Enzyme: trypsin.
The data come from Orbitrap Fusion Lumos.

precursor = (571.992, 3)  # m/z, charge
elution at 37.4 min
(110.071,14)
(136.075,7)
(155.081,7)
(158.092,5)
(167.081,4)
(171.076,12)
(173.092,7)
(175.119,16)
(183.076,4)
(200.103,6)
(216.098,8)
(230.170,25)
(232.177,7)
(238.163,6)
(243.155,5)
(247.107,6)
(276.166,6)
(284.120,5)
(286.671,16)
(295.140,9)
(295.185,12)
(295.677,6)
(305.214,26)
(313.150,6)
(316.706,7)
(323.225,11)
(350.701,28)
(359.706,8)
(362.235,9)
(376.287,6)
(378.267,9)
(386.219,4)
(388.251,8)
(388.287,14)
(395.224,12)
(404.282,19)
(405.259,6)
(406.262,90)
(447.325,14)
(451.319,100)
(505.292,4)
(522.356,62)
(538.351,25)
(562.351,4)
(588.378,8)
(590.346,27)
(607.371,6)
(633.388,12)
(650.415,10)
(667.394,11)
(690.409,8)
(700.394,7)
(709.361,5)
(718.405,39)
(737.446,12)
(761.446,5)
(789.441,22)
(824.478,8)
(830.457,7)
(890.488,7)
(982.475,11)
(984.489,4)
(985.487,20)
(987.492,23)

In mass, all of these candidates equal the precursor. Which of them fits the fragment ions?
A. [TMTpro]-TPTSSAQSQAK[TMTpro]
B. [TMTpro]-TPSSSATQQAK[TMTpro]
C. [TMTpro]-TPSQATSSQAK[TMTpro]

Chosen: C ([TMTpro]-TPSQATSSQAK[TMTpro]).

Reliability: 0.99
Fragment ions:
y1+ 451.319
b1+ 406.262
y2+ 522.356
b4+ 718.405
b3+ 590.346
tag ion 305.214
b5+ 789.441
y3-NH3+ 633.388
y4+ 737.446
y3+ 650.415
a1+ 378.267
int. PSQ-H2O 295.140
y5+ 824.478
a4+ 690.409
int. SQ 216.098
int. AT-H2O 155.081
int. AT 173.092
b4-H2O+ 700.394
b6+ 890.488
int. PSQ 313.150
int. QA 200.103
a5+ 761.446
a3+ 562.351